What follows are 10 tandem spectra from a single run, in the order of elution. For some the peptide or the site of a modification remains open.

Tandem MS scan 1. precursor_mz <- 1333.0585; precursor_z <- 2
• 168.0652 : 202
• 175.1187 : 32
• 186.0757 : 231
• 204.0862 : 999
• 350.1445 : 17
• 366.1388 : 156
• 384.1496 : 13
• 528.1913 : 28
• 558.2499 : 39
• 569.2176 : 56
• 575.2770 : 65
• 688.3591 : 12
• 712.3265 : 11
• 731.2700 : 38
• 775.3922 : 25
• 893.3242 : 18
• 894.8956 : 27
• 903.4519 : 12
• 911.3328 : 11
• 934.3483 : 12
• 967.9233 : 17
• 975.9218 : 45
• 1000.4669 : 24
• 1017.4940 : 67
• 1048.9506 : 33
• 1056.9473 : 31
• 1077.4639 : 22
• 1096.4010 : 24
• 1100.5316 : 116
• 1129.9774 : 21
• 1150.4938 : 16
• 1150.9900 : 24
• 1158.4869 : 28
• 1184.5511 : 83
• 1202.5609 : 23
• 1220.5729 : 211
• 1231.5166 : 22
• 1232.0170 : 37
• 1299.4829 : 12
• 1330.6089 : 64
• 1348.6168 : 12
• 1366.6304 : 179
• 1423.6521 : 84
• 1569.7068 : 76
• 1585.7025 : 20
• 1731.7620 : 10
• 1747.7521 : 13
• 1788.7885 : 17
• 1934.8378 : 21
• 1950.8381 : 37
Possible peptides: {"N(+1647.61)QSLPSSER": "90%"}
Molecular formula: C104H173N19O61; Precursor error: +0.2 ppm; Observed mass: 2664.102 Da
Annotation: oxonium HexNAc-2H2O 168.0652, y1 175.1187, oxonium HexNAc-H2O 186.0757, oxonium HexNAc 204.0862, oxonium HexHexNAc 366.1388, oxonium Hex2HexNAc 528.1913, y5-NH3 558.2499, y5 575.2770, y6 688.3591, Y2++ 712.3265, y7 775.3922, y8 903.4519, Y0 1017.4940, Y1 1220.5729, Y1+Fuc 1366.6304, Y2 1423.6521, Y2+Fuc 1569.7068, Y3 1585.7025, Y4 1747.7521

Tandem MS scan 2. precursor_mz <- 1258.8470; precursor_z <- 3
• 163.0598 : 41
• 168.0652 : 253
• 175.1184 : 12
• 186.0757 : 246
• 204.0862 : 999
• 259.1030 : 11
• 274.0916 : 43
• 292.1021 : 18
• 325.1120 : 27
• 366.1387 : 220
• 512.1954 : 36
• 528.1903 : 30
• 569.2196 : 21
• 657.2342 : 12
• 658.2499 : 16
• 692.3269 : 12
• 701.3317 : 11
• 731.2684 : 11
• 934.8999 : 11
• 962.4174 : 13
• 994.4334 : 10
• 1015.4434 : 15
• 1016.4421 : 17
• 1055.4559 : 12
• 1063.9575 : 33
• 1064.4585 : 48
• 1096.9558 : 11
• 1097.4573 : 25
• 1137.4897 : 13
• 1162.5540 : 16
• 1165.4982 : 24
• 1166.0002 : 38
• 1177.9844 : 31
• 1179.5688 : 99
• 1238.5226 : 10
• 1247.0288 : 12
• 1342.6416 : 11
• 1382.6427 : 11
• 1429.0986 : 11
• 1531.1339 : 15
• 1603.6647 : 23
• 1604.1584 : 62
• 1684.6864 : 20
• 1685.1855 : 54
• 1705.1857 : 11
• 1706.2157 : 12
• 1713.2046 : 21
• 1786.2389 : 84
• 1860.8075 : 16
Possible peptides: unknown
Observed mass: 3773.519 Da

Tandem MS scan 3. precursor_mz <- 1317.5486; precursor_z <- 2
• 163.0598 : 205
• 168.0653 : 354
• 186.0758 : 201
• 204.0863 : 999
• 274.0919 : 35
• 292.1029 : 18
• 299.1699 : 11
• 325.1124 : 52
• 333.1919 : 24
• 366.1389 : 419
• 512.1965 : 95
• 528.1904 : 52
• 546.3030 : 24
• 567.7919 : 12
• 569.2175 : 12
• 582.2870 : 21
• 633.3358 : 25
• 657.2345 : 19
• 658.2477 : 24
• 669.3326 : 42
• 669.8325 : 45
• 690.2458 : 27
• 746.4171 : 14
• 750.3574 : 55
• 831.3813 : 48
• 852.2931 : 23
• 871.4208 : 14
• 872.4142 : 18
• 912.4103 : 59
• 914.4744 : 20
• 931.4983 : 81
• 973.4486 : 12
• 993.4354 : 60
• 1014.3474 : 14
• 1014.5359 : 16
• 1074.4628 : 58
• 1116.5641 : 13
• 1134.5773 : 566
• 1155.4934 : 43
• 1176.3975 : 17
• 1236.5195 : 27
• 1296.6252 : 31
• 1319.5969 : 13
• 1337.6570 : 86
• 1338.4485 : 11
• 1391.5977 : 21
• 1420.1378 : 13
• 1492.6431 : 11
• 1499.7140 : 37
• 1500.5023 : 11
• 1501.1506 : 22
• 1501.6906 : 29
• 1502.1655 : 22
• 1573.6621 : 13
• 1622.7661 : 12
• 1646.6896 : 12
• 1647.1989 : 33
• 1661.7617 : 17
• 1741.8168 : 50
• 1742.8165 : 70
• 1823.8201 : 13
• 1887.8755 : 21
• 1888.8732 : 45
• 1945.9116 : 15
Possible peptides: {"ANLSGGVWK plus an N-glycan near 1703 Da; its composition is open": "90%"}
Observed mass: 2633.083 Da
Annotation: oxonium HexNAc-2H2O 168.0653, oxonium HexNAc-H2O 186.0758, oxonium HexNAc 204.0863, b3 299.1699, y2 333.1919, oxonium HexHexNAc 366.1389, oxonium Hex2HexNAc 528.1904, y5 546.3030, Y1++ 567.7919, b7-NH3 582.2870, y6 633.3358, Y2++ 669.3326, Y2++ 13C 669.8325, y7 746.4171, Y3++ 750.3574, Y4++ 831.3813, Y5++ 912.4103, Y0 931.4983, Y1 1134.5773, Y2 1337.6570, Y3 1499.7140, Y4 1661.7617, Y5 1823.8201

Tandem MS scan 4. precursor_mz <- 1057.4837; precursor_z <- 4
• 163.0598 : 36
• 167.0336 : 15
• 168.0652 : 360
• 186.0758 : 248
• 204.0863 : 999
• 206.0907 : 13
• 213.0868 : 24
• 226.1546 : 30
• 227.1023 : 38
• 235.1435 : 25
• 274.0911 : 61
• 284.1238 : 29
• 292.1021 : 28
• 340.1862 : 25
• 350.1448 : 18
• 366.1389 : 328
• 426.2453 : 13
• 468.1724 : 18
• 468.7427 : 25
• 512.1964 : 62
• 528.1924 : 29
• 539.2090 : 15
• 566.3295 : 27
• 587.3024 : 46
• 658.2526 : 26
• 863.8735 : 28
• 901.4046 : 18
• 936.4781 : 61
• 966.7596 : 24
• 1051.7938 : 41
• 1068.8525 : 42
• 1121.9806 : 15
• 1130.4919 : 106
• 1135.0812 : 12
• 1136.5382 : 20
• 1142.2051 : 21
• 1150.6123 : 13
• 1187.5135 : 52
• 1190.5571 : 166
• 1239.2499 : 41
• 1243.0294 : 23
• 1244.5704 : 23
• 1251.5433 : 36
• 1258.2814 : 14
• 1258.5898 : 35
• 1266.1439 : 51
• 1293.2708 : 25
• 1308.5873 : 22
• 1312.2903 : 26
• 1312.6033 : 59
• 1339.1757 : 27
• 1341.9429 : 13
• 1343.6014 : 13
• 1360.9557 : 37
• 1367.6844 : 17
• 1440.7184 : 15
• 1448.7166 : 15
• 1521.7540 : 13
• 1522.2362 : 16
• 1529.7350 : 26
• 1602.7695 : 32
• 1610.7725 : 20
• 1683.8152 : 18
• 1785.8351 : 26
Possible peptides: none found
Observed mass: 4225.906 Da

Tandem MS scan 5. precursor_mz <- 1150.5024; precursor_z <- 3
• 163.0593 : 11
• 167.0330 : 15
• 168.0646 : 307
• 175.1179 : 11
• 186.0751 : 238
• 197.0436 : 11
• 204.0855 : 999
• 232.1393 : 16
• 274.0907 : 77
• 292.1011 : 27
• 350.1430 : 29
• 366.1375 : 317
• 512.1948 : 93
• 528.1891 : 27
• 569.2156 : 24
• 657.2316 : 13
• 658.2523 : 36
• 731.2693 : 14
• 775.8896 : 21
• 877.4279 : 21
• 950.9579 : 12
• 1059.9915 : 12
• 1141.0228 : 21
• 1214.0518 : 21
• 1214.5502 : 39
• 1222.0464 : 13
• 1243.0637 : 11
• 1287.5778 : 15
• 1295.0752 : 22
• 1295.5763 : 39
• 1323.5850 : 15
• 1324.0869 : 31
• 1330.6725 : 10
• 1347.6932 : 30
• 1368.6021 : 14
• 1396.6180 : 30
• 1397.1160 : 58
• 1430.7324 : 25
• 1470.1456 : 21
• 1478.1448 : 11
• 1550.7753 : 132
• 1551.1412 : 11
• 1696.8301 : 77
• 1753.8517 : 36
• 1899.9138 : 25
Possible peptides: no reliable match
Observed mass: 3448.485 Da

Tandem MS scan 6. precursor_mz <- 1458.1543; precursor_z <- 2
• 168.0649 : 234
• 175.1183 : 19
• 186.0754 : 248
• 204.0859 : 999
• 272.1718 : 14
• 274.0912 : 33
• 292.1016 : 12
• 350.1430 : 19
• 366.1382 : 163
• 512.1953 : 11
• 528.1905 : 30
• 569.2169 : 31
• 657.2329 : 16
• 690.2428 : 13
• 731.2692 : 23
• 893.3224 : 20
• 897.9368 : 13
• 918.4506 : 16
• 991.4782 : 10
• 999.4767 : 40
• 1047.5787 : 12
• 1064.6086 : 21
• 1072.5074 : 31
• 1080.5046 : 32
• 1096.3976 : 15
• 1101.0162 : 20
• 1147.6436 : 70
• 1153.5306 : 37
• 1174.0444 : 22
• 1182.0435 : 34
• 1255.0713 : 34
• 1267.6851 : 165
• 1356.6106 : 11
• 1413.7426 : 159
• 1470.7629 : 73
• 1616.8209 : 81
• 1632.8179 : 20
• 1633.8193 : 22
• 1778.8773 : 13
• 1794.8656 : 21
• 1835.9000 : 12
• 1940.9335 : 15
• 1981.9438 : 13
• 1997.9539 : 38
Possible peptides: no confident match
Observed mass: 2914.294 Da

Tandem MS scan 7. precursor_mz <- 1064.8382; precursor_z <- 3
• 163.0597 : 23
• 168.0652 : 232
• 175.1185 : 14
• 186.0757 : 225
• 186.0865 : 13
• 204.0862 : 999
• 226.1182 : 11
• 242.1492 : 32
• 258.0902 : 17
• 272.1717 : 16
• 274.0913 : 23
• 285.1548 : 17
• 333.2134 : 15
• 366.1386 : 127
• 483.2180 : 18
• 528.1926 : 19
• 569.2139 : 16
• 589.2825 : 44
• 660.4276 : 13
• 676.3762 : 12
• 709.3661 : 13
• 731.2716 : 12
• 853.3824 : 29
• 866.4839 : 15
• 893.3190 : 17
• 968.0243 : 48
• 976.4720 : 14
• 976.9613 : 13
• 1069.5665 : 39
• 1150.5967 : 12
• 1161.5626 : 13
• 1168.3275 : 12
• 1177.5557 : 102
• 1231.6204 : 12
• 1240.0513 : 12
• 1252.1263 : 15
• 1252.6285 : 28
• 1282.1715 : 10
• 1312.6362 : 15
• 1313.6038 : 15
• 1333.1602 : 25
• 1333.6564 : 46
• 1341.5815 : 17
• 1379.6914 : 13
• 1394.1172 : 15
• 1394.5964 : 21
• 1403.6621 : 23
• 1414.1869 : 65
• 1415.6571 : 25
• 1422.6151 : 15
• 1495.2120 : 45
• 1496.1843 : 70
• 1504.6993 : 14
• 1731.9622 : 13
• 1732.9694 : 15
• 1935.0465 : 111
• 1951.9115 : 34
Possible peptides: {"LQLSNGN(+1460.53)MTLTLLSVK": "90%"}
Molecular formula: C131H226N24O64S; Precursor error: +1.2 ppm; Observed mass: 3191.493 Da
Annotation: oxonium HexNAc-2H2O 168.0652, oxonium HexNAc-H2O 186.0757, oxonium HexNAc 204.0862, b2 242.1492, y3 333.2134, oxonium HexHexNAc 366.1386, oxonium Hex2HexNAc 528.1926, y6 660.4276, b7-H2O 709.3661, Y0++ 866.4839, Y1++ 968.0243, Y2++ 1069.5665, Y3++ 1150.5967, Y4++ 1231.6204, Y5++ 1312.6362, Y0 1731.9622, Y0 13C 1732.9694, Y1 1935.0465

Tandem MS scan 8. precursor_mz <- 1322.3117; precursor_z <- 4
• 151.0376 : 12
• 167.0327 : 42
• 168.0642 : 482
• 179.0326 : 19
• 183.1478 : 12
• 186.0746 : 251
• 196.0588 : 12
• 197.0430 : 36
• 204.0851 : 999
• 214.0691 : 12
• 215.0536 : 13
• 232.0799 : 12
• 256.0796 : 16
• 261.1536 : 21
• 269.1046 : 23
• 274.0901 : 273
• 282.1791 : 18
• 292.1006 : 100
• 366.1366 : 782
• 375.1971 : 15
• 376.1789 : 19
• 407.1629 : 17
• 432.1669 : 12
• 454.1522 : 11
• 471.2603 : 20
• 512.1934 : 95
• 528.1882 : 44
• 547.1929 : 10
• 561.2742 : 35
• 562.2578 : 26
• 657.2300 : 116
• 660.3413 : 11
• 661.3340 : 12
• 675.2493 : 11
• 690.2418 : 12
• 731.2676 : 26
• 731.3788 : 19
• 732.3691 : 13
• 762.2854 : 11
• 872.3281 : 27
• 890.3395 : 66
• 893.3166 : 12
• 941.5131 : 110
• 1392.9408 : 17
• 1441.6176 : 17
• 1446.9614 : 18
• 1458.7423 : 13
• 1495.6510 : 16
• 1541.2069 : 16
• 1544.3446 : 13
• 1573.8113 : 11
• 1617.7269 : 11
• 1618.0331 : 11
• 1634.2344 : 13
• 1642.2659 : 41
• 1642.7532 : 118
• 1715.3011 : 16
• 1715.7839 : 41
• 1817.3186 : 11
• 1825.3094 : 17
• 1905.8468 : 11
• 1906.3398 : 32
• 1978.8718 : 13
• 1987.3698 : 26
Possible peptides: unidentified
Observed mass: 5285.218 Da

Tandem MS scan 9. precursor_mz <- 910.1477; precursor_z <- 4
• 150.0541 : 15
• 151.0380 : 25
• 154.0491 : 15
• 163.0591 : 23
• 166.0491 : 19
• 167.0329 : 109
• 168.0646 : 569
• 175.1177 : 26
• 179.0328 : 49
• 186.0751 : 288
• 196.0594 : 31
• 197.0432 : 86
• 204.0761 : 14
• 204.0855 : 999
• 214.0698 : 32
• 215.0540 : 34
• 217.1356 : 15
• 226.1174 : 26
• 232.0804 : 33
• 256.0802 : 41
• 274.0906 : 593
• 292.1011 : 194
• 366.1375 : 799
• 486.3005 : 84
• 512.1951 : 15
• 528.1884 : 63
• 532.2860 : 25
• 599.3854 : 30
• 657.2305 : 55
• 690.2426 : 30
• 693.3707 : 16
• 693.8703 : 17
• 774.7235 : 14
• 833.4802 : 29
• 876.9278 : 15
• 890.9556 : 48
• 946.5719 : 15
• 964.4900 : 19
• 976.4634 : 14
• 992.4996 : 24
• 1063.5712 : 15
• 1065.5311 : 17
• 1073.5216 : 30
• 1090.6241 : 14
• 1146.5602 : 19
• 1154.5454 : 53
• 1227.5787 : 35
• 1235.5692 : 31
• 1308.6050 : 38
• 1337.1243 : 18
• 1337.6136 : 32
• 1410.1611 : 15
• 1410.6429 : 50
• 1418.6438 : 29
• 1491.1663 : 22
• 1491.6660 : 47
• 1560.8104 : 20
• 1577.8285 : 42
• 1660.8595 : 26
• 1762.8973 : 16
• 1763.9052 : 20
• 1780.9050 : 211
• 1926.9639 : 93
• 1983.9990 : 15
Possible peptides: {"MIEN(+2059.73)GSLSFLPTLR": "90%"}
Molecular formula: C149H245N23O78S; Precursor error: -0.4 ppm; Observed mass: 3636.562 Da
Annotation: oxonium HexNAc-2H2O 168.0646, y1 175.1177, oxonium HexNAc-H2O 186.0751, oxonium HexNAc 204.0855, a2 217.1356, oxonium NeuAc-H2O 274.0906, oxonium NeuAc 292.1011, oxonium HexHexNAc 366.1375, y4 486.3005, oxonium HexHexNAcFuc 512.1951, oxonium Hex2HexNAc 528.1884, y5 599.3854, oxonium HexHexNAcNeuAc 657.2305, y7 833.4802, Y1++ 890.9556, y8 946.5719, Y2++ 992.4996, Y2+Fuc++ 1065.5311, Y3++ 1073.5216, y10 1090.6241, Y4++ 1154.5454, Y5++ 1235.5692, Y0 1577.8285, Y1 1780.9050, Y1+Fuc 1926.9639, Y2 1983.9990

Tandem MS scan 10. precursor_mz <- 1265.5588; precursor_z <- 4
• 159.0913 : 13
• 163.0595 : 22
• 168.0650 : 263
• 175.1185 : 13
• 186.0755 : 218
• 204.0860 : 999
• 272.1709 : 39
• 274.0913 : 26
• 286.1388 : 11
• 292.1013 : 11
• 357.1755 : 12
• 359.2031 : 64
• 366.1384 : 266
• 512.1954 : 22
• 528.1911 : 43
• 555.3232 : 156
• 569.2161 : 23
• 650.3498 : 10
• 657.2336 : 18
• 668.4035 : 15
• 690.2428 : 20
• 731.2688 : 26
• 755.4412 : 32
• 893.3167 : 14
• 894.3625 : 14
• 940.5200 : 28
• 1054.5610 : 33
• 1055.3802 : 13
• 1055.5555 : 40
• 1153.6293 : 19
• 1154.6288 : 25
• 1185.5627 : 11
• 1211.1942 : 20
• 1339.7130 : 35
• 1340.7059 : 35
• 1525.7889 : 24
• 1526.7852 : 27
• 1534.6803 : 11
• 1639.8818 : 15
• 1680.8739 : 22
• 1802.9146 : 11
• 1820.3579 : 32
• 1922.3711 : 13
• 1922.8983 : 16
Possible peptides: no peptide assigned
Observed mass: 5058.206 Da

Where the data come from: The protease here was trypsin. Fragmentation by HCD.